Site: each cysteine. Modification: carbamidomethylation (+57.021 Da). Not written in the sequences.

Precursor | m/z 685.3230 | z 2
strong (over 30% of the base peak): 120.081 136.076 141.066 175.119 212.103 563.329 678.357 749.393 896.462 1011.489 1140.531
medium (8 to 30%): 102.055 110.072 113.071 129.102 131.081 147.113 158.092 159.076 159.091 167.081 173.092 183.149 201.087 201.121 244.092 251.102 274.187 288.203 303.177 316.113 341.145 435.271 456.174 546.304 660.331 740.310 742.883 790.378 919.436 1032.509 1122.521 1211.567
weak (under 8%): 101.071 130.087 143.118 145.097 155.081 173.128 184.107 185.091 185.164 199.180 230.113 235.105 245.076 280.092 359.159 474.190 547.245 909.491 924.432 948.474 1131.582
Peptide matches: {"GTAEDFADQFLR": "99%"}
Elemental formula: C60H88N16O21
Mass error: +0.3 ppm
Matched intensity: 72%
Bond coverage: 10 of 11
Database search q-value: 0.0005
Source protein: Surfeit locus protein 4 (Surf4, Q64310)
Protein's organism: Mus musculus
Cleavage: one end was not made by the enzyme
Order taken from the database: G1-T2
Ion assignments: Q immonium 101.071; E immonium 102.055; F immonium 120.081; a2 131.081; b2-H2O 141.066; int TA-CO 145.097; int TA-H2O 155.081; y1-NH3 158.092; b2 159.076; int TA 173.092; y1 175.119; int AE 201.087; b3-H2O 212.103; b3 230.113; int DQ 244.092; int ED 245.076; y2 288.203; int AED 316.113; b4-H2O 341.145; b4 359.159; y3 435.271; b5-H2O 456.174; y4-NH3 546.304; y4 563.329; y5 678.357; y6 749.393; y7 896.462; y8 1011.489; y9-H2O 1122.521; y9 1140.531; y10 1211.567

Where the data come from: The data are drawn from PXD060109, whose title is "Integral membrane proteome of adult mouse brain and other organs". Species: Mus musculus. Recorded for this sample: genotype: wild type; material: intestine; extract: integral membrane fraction (carbonate-extracted); time: adult. Enzymatic digestion was performed using trypsin.